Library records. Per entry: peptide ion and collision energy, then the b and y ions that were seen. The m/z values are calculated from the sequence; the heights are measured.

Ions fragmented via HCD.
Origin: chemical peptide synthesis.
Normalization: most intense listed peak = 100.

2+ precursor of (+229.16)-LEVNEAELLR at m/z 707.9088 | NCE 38
175.119	100	y1+
288.203	10	y2+
343.254	38	b1+
401.287	36	y3+
472.297	47	b2+
530.330	3	y4+
571.365	18	b3+
601.367	26	y5+
685.408	20	b4+
730.409	4	y6+
814.451	26	b5+
844.452	9	y7+
885.488	16	b6+
943.521	16	y8+
1014.531	37	b7+
1072.563	17	y9+
1127.615	12	b8+
1240.699	7	b9+

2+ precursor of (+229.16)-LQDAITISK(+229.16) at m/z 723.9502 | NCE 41
343.254	43	b1+
376.276	23	y1+
463.308	40	y2+
471.313	21	b2+
576.392	14	y3+
586.340	100	b3+
657.377	47	b4+
677.440	20	y4+
770.461	20	b5+
790.524	5	y5+
861.561	8	y6+
871.509	12	b6+
976.588	3	y7+
984.593	2	b7+
1104.646	2	y8+

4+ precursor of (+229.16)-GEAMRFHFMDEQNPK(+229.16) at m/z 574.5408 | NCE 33
237.168	46	y2++
294.189	2	y3++
353.518	1	b7+++
376.276	32	y1+
387.710	2	b5++
402.541	3	b8+++
416.234	2	b2+
461.244	2	b6++
473.328	100	y2+
484.564	36	b10+++
527.578	18	b11+++
529.774	30	b7++
570.264	12	b12+++
587.371	12	y3+
603.308	19	b8++
608.278	2	b13+++
668.828	16	b9++
726.342	36	b10++
790.863	26	b11++
854.892	18	b12++
911.914	7	b13++

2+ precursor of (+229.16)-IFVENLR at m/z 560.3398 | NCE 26
175.119	70	y1+
288.203	16	y2+
343.254	67	b1+
402.246	61	y3+
490.323	22	b2+
589.391	38	b3+
630.357	19	y5+
718.434	84	b4+
777.425	100	y6+
832.477	74	b5+
945.561	52	b6+

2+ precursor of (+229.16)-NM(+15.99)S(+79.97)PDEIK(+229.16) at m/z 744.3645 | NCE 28
344.213	13	b1+
376.276	32	y1+
489.360	19	y2+
491.249	7	b2+
618.402	39	y3+
658.247	5	b3+
830.482	100	y5+
870.327	13	b5+
997.480	3	y6+
999.369	5	b6+
1112.453	7	b7+

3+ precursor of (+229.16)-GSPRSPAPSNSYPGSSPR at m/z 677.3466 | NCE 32
175.119	18	y1+
272.172	16	y2+
287.192	5	b1+
300.659	21	y6++
314.192	41	b4++
357.708	31	b5++
359.204	4	y3+
374.224	12	b2+
382.190	2	y7++
441.753	25	b7++
446.236	3	y4+
490.280	4	b8++
503.257	8	y5+
533.796	10	b9++
574.770	28	y11++
590.817	22	b10++
600.310	92	y6+
627.378	2	b4+
634.333	48	b11++
658.815	4	y13++
714.410	1	b5+
715.865	100	b12++
763.373	18	y7+
764.391	9	b13++
792.902	20	b14++
828.908	14	y16++
836.418	28	b15++
850.405	20	y8+
872.424	6	y17++
879.934	50	b16++
882.500	8	b7+
928.460	14	b17++
964.448	12	y9+
1051.480	14	y10+
1148.533	44	y11+
1180.627	2	b10+
1219.570	4	y12+
1267.659	3	b11+
1316.623	22	y13+
1430.723	6	b12+

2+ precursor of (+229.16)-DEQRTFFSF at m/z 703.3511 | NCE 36
166.086	40	y1+
253.118	55	y2+
345.197	75	b1+
379.703	46	b4++
400.187	10	y3+
430.227	24	b5++
474.240	70	b2+
503.761	34	b6++
577.296	46	b7++
602.298	43	b3+
620.812	61	b8++
758.399	4	b4+
804.404	16	y6+
932.462	84	y7+
1006.516	8	b6+
1061.505	100	y8+
1153.584	7	b7+

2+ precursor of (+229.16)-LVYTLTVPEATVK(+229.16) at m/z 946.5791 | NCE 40
343.254	100	b1+
376.276	52	y1+
442.323	73	b2+
475.344	21	y2+
576.392	16	y3+
605.386	44	b3+
647.429	17	y4+
706.434	44	b4+
776.472	5	y5+
819.518	23	b5+
873.524	49	y6+
920.565	21	b6+
972.593	5	y7+
1019.634	3	b7+
1073.640	5	y8+
1186.724	2	y9+

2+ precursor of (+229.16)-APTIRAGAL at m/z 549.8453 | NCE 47
132.102	29	y1+
203.139	16	y2+
260.160	2	y3+
301.207	100	b1+
331.198	3	y4+
384.750	15	b5++
398.260	12	b2+
448.779	3	b7++
484.298	1	b8++
487.299	15	y5+
499.308	94	b3+
600.383	9	y6+
612.392	19	b4+
701.430	7	y7+
798.483	32	y8+
896.552	1	b7+

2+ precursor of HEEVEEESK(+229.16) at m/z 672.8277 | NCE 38
267.109	100	b2+
376.276	34	y1+
396.151	43	b3+
463.308	47	y2+
495.220	32	b4+
592.350	34	y3+
624.262	20	b5+
721.393	27	y4+
850.436	60	y5+
949.504	33	y6+
1078.547	43	y7+
1207.589	23	y8+

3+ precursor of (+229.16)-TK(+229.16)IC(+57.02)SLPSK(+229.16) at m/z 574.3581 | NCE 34
280.684	16	y3++
331.218	3	b1+
344.742	10	b2++
376.276	11	y1+
401.284	13	b3++
463.308	10	y2+
481.299	23	b4++
524.815	59	b5++
560.361	100	y3+
581.357	89	b6++
629.883	2	b7++
673.445	7	y4+
688.476	1	b2+
695.928	5	y8++
760.477	7	y5+
920.507	4	y6+
1033.591	1	y7+
1048.623	2	b5+
1161.707	4	b6+

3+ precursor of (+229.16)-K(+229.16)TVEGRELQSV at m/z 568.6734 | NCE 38
118.086	38	y1+
205.118	100	y2+
294.218	72	b1++
344.742	62	b2++
394.276	69	b3++
458.797	100	b4++
487.308	21	b5++
686.422	55	b8++
750.451	66	b9++
788.426	76	y7+
917.469	62	y8+
1016.537	28	y9+
1117.585	48	y10+